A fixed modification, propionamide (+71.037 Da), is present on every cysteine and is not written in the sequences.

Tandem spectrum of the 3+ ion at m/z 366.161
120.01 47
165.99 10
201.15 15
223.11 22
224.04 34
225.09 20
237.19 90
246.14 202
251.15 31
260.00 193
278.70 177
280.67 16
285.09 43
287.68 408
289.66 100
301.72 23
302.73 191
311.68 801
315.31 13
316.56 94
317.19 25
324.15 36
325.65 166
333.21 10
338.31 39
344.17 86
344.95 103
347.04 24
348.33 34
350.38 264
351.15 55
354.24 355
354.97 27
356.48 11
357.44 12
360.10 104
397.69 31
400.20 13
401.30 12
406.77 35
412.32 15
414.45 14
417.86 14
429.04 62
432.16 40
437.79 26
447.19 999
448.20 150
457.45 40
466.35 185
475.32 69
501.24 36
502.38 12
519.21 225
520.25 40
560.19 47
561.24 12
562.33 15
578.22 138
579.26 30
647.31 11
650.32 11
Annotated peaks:
y2: 223.11
y4²⁺: 224.04
b4²⁺: 260.00
b2: 285.09
y5²⁺: 289.66
b5-H2O²⁺: 316.56
b5²⁺: 325.65
y3: 360.10
y7²⁺: 406.77
b3: 432.16
b7²⁺: 437.79
y4: 447.19
y4 iso1: 448.20
b8²⁺ or y8-H2O²⁺: 466.35
y8²⁺: 475.32
b4-H2O: 501.24
b4-H2O iso1: 502.38
b4: 519.21
b4 iso1: 520.25
y5: 578.22
y5 iso1: 579.26
Best match: FHFSMSHGF
Probability: 99%
PTMs: none; Formula: C52H65N13O12S; Calculated mass: 1095.4596 Da; Matched intensity: 44%; Bonds covered: 7 of 8; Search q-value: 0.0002; Precursor neutral mass: 1095.461 Da; Residues the ladder does not order: G8-F9

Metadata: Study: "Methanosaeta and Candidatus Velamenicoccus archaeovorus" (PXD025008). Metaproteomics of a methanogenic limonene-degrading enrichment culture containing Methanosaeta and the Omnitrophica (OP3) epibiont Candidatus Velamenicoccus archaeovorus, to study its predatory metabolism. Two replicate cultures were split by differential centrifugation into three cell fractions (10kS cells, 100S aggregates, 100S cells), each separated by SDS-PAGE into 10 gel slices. The sample: run type: fraction series; organism: Methanosaeta and Candidatus Velamenicoccus archaeovorus (enrichment culture); material: cells; medium: methanogenic medium with limonene as carbon source; extract: 10 000 S pellet (10kS cells); fraction: gel slice 04. The digestion used trypsin. Acquired on LTQ Orbitrap Velos with CID. Fragment m/z values are accurate only to about 0.5.